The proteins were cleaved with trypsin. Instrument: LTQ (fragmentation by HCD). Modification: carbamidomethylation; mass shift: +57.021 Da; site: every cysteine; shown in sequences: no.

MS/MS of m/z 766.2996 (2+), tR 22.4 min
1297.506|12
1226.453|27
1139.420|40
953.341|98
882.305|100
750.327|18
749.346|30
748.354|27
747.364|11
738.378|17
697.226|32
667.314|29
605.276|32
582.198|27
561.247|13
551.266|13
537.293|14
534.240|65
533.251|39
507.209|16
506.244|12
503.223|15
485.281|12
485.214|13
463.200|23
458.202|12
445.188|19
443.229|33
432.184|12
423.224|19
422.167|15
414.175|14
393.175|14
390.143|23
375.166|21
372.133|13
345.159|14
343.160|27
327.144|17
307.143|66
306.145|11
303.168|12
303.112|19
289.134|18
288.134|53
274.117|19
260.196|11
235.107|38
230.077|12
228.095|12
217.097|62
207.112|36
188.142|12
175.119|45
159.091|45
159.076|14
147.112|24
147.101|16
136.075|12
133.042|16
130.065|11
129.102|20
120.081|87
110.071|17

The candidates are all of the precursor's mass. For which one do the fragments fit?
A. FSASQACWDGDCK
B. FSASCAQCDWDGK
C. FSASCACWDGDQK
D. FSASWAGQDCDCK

D. Matched b and y ions per candidate: 9 for A, 7 for B, 7 for C and 12 for D.

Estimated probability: 0.99
Marked peaks:
- 120.081: immonium F
- 129.102: y1-H2O
- 133.042: immonium C(cam)
- 147.112: y1
- 159.076: internal SA
- 159.091: immonium W
- 207.112: a2
- 217.097: b2-H2O
- 235.107: b2
- 274.117: internal SW
- 288.134: b3-H2O
- 289.134: y2-H2O
- 306.145: b3
- 307.143: y2
- 375.166: b4-H2O
- 393.175: b4
- 422.167: y3
- 432.184: internal SASW
- 561.247: b5-H2O
- 582.198: y4
- 697.226: y5
- 882.305: y7
- 953.341: y8
- 1139.420: y9
- 1226.453: y10